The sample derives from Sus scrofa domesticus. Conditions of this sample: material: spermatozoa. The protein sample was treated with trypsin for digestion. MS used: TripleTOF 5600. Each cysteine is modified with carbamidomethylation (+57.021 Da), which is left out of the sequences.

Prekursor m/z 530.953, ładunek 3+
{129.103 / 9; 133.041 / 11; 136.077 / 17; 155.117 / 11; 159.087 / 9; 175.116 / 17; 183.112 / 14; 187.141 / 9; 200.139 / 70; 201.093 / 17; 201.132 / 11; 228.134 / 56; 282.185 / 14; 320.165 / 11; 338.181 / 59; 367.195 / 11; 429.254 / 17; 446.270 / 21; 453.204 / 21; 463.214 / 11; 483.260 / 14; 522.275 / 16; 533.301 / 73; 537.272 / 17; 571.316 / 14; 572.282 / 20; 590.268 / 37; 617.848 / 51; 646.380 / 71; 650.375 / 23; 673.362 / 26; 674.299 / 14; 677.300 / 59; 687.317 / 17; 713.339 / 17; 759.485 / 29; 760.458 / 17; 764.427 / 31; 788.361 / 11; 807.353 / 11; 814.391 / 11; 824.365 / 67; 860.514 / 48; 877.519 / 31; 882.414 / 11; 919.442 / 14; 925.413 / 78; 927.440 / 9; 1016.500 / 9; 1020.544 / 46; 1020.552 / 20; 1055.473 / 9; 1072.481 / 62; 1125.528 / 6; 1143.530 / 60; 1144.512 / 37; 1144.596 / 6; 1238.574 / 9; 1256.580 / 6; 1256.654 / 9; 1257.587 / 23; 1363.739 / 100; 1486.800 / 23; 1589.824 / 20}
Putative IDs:
* NLETLCTIISGNKK	near certain
Modifications: only the fixed ones
Calculated monoisotopic mass: 1589.8447 Da
Assignments:
{129.103 / 9 [y1-H2O]; 133.041 / 11 [?]; 136.077 / 17 [?]; 155.117 / 11 [?]; 159.087 / 9 [?]; 175.116 / 17 [?]; 183.112 / 14 [?]; 187.141 / 9 [?]; 200.139 / 70 [a2]; 201.093 / 17 [?]; 201.132 / 11 [?]; 228.134 / 56 [b2]; 282.185 / 14 [?]; 320.165 / 11 [?]; 338.181 / 59 [?]; 367.195 / 11 [?]; 429.254 / 17 [?]; 446.270 / 21 [y4]; 453.204 / 21 [?]; 463.214 / 11 [?]; 483.260 / 14 [?]; 522.275 / 16 [?]; 533.301 / 73 [y5]; 537.272 / 17 [?]; 571.316 / 14 [b5]; 572.282 / 20 [?]; 590.268 / 37 [?]; 617.848 / 51 [y11++]; 646.380 / 71 [y6]; 650.375 / 23 [?]; 673.362 / 26 [y12-H2O++]; 674.299 / 14 [?]; 677.300 / 59 [?]; 687.317 / 17 [?]; 713.339 / 17 [b6-H2O]; 759.485 / 29 [y7]; 760.458 / 17 [?]; 764.427 / 31 [?]; 788.361 / 11 [?]; 807.353 / 11 [?]; 814.391 / 11 [b7-H2O]; 824.365 / 67 [?]; 860.514 / 48 [y8]; 877.519 / 31 [?]; 882.414 / 11 [?]; 919.442 / 14 [?]; 925.413 / 78 [?]; 927.440 / 9 [?]; 1016.500 / 9 [?]; 1020.544 / 46 [?]; 1020.552 / 20 [y9]; 1055.473 / 9 [?]; 1072.481 / 62 [?]; 1125.528 / 6 [?]; 1143.530 / 60 [?]; 1144.512 / 37 [?]; 1144.596 / 6 [?]; 1238.574 / 9 [?]; 1256.580 / 6 [?]; 1256.654 / 9 [?]; 1257.587 / 23 [?]; 1363.739 / 100 [y12]; 1486.800 / 23 [?]; 1589.824 / 20 [?]}